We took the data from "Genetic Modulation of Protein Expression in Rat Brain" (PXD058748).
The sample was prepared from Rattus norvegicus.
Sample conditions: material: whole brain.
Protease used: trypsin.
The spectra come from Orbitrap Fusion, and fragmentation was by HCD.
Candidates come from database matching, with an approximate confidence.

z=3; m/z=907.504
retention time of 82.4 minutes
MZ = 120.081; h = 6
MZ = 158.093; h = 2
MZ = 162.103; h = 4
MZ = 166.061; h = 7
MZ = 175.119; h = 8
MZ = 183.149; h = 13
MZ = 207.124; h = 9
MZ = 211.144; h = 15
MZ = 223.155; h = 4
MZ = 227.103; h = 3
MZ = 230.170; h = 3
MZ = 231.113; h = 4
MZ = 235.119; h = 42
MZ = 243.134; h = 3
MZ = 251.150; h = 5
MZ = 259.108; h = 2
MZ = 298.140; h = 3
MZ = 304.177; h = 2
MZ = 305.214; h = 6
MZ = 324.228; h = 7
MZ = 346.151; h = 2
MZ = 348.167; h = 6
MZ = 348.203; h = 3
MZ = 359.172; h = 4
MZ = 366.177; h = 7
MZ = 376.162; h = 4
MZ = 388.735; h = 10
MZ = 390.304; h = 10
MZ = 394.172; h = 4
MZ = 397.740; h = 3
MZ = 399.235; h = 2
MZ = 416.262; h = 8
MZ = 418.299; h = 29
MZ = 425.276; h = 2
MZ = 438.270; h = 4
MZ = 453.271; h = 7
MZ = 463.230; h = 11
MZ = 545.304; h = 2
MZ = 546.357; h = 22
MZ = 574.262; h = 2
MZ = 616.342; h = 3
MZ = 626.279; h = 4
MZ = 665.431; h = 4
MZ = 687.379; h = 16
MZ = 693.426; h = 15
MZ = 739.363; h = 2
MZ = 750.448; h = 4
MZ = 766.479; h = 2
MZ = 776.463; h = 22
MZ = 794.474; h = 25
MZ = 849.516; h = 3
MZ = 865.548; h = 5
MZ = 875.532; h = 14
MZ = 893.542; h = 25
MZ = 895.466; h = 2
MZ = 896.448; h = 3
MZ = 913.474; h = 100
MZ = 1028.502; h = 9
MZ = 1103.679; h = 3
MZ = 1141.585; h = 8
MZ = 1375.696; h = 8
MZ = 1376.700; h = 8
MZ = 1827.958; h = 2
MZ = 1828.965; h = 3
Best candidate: (+304.21)-IQFTVPLLEPHLDPEAAEQIR
Confidence: very strong
Also possible: none found
Formula: C118[13C]7H199N29[15N]2O36
Calculated monoisotopic mass: 2719.4870 Da
Cleavages seen: 15 of 20
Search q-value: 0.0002
Species: Rattus norvegicus
Observed mass: 2719.490 Da
Stretches of unproven order: P6-L7, L8-E9, P10-H11, P14-E15, Q19-I20
Annotation: y_1 175.12; y_3 416.26; y_4 545.30; y_5 616.34; y_6 687.38; y_8 913.47; y_9 1028.50; y_10 1141.59; y_12 1375.70; y_16 1827.96; b_1 418.30; b_2 546.36; b_3 693.43; b_4 794.47; b_5 893.54; b_7 1103.68; y_1-NH3 158.09; y_3-NH3 399.24; y_8-H2O 895.47; y_8-NH3 896.45; b_4-H2O 776.46; b_5-H2O 875.53; a_1 390.30; a_3 665.43; a_4 766.48; a_5 865.55; internal PL-CO 183.15; internal PH-CO 207.12; internal PL 211.14; internal HL-CO 223.16; internal EP 227.10; internal PH 235.12; internal LE 243.13; internal HL 251.15; internal PEA 298.14; internal PLL 324.23; internal PHL 348.20; internal HLD 366.18; internal PLLE 453.27; internal PHLD 463.23; internal PEAAEQ 626.28; F immonium 120.08; cleaved tag 305.21; y_12 iso1 1376.70; y_16 iso1 1828.97